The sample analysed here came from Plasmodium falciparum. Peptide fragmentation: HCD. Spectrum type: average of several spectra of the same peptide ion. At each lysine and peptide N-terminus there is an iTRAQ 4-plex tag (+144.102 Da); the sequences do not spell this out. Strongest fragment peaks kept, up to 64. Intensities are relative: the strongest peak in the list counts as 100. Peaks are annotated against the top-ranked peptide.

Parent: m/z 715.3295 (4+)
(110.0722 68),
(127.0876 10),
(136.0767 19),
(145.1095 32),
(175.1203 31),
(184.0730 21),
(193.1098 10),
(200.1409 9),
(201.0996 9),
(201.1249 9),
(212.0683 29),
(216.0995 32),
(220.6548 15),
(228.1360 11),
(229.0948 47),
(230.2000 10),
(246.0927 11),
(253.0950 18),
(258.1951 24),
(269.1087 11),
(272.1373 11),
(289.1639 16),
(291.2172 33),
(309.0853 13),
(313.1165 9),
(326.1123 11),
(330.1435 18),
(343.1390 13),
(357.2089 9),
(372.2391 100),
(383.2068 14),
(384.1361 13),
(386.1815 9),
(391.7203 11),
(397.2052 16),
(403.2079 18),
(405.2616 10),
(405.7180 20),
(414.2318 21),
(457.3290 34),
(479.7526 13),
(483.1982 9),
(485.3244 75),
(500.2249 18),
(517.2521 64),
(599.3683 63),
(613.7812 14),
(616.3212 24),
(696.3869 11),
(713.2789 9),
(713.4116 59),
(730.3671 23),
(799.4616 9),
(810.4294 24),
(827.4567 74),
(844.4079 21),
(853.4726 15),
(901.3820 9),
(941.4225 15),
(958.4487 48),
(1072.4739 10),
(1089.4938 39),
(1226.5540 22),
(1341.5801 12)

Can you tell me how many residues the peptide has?
Number of residues: 23.

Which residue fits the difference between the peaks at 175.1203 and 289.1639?
The gap amounts to 114.0436; the matching residue is asparagine (N) at residue mass 114.0429.

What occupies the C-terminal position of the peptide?
R, arginine.

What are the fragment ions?
110.0722	imm. H
145.1095	whole tag
175.1203	y1
200.1409	int NI-CO
201.0996	int NN-CO
201.1249	int VT
216.0995	int TN
228.1360	int NI
229.0948	int NN
230.2000	a1
246.0927	int NM
253.0950	int DH
258.1951	b1
269.1087	int HM
272.1373	y2-NH3
289.1639	y2
330.1435	int TNN
343.1390	int NNN
372.2391	b2
384.1361	int MDH
386.1815	y3-NH3
403.2079	y3
457.3290	a3
485.3244	b3
500.2249	y4-NH3
517.2521	y4
599.3683	b4
613.7812	y10²⁺
616.3212	y5
696.3869	b5-NH3
713.4116	b5
730.3671	y6
799.4616	a6
810.4294	b6-NH3
827.4567	b6
844.4079	y7
901.3820	y15²⁺
941.4225	y8-NH3
958.4487	y8
1072.4739	y9-NH3
1089.4938	y9
1226.5540	y10
1341.5801	y11

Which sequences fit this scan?
  ININNNMVTNNMDHMNNNVNNNR - 99%

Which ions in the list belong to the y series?
y1, y2, y3, y4, y5, y6, y7, y8, y9, y10, y11 and y15.

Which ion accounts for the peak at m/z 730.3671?
mz=730.3671; ion=y6; description=the last 6 residues (NVNNNR), charge 1+

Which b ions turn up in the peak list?
b1, b2, b3, b4, b5 and b6.